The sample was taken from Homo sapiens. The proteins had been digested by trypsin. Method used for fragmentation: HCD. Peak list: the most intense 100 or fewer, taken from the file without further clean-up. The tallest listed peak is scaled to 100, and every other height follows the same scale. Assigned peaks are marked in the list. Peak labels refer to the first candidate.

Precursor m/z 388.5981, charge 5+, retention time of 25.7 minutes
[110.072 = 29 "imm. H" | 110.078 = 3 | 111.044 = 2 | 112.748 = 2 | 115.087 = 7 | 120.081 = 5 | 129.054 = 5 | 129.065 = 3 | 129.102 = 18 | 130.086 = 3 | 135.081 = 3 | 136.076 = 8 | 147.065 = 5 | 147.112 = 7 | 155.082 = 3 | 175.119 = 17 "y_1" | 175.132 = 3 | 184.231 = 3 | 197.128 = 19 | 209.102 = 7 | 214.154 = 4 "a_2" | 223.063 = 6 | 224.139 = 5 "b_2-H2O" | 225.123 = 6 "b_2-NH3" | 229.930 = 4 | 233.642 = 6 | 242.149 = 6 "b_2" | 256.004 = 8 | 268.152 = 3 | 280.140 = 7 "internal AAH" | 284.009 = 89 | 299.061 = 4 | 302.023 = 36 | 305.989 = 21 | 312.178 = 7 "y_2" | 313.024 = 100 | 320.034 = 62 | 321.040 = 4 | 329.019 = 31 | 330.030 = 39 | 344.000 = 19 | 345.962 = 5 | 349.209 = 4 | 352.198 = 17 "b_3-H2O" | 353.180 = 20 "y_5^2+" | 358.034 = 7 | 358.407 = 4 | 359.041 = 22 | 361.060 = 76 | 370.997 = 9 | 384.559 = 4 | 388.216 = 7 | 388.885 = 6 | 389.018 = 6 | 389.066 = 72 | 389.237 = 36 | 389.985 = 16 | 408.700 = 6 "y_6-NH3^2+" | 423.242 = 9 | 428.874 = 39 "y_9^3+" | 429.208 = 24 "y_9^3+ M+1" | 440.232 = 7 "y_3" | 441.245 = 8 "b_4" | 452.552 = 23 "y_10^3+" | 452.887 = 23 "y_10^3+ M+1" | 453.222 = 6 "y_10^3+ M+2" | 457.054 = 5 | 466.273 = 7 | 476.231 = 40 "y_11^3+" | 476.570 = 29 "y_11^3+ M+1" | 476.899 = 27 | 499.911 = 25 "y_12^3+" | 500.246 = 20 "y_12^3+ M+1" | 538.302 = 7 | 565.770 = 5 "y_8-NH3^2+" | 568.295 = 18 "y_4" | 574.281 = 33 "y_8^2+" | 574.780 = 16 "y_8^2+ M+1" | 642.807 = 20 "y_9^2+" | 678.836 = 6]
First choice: QLQAAAAHWQQHQQHR with an M+1 precursor
Confidence: 0.90
Elemental formula: C83H124N32O23
Theoretical neutral mass: 1936.9517 Da
Explained intensity: 35%
Protein match: YLP motif-containing protein 1 (YLPM1, P49750)
Protein positions: 382-397
Protein's organism: Homo sapiens
Observed mass: 1937.954 Da (M+1 peak)